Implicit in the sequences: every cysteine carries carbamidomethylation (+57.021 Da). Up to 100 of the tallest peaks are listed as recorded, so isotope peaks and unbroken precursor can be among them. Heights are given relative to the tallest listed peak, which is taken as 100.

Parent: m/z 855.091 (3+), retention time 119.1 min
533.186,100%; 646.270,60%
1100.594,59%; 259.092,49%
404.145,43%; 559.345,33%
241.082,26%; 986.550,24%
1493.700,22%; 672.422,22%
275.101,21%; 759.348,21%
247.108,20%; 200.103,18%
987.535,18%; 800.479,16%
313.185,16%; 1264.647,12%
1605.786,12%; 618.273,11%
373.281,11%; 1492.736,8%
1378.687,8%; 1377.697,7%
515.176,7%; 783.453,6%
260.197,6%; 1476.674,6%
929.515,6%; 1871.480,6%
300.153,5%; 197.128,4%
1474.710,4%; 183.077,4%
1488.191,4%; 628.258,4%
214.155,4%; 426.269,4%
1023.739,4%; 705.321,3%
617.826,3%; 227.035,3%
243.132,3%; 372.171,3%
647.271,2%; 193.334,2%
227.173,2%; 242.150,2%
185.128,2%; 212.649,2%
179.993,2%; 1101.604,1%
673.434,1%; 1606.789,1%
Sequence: (-18.01)-EYEEILAQIDNYNGEQLGELIK (75%) / other (25%)
Fragment assignments: 185.128 [internal LA] | 200.103 [internal AQ] | 214.155 [internal QI-CO] | 227.173 [internal IL] | 241.082 [internal EE-H2O] | 242.150 [internal QI] | 243.132 [internal EI] | 247.108 [a2] | 259.092 [internal EE] | 260.197 [y2] | 275.101 [b2] | 300.153 [internal LGE] | 313.185 [internal LAQ] | 373.281 [y3] | 404.145 [b3] | 426.269 [internal ILAQ] | 515.176 [b4-H2O] | 533.186 [b4] | 559.345 [y5] | 618.273 [a5] | 628.258 [b5-H2O] | 646.270 [b5] | 647.271 [b5 13C] | 672.422 [y6] | 759.348 [b6] | 783.453 [y7-NH3] | 800.479 [y7] | 929.515 [y8] | 986.550 [y9] | 1100.594 [y10] | 1101.604 [y10 13C] | 1377.697 [y12] | 1474.710 [y13-H2O] | 1492.736 [y13] | 1605.786 [y14] | 1606.789 [y14 13C]

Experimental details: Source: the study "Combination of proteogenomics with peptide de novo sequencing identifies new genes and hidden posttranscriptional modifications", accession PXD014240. Organism(s): Sordaria macrospora. Sample details: strain: R19027 (wild type); genotype: wild type; genome: PRJNA391581; material: mycelium; time: 7 days; medium: BMM liquid medium; method: trypsin digestion, pH 8. Digestion: trypsin.